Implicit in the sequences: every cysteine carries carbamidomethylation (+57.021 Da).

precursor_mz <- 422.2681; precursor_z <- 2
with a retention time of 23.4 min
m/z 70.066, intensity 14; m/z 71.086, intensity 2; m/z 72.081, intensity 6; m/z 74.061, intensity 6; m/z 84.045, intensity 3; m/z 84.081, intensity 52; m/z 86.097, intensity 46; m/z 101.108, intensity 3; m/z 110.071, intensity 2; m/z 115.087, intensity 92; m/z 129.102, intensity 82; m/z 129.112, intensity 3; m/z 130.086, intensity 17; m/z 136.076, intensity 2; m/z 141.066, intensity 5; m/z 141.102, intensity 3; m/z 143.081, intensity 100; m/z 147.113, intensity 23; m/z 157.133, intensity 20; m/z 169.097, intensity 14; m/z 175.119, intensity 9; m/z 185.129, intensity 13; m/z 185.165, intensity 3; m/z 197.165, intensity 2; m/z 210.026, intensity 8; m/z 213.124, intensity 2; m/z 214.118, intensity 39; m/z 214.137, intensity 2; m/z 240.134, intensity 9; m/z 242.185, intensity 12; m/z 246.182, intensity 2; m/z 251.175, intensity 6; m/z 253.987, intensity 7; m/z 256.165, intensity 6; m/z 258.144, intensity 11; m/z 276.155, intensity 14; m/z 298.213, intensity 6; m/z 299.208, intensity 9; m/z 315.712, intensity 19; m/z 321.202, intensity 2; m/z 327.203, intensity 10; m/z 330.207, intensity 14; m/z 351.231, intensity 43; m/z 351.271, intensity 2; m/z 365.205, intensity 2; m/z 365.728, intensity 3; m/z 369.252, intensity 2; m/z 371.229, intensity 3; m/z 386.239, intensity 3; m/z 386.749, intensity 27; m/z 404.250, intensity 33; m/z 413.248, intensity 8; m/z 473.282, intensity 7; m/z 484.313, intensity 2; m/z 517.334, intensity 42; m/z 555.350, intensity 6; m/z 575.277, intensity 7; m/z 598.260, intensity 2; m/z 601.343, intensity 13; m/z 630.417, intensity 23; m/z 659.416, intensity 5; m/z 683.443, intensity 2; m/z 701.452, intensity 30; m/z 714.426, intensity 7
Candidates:
1. AAALIKEK	high
Mods: none | Monoisotopic mass: 842.5226 Da | Precursor error: -1.1 ppm | Matched intensity: 81% | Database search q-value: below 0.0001 | Protein match: AT01533p (Tmem214, Q9VKM7) | Protein positions: 630-637 | Species: Drosophila melanogaster
Interpreted peaks:
* 147.113 = y1
* 276.155 = y2
* 404.250 = y3
* 517.334 = y4
* 630.417 = y5
* 315.712 = y5(2+)
* 701.452 = y6
* 351.231 = y6(2+)
* 386.749 = y7(2+)
* 143.081 = b2
* 214.118 = b3
* 327.203 = b4
* 129.102 = y1-18
* 130.086 = y1-17
* 258.144 = y2-18
* 386.239 = y3-18
* 683.443 = y6-18
* 115.087 = a2
* 299.208 = a4
* 157.133 = int. AL-28
* 185.129 = int. AL
* 242.185 = int. IK
* 256.165 = int. AAL
* 298.213 = int. ALI
* 369.252 = int. AALI
* 371.229 = int. IKE
* 484.313 = int. LIKE
* 84.045 = immonium E-18
* 84.081 = immonium K-17
* 86.097 = immonium L/I
* 101.108 = immonium K

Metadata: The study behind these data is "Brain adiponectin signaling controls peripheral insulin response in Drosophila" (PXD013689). The sample was obtained from Drosophila melanogaster. Protease: trypsin. MS used: Q Exactive.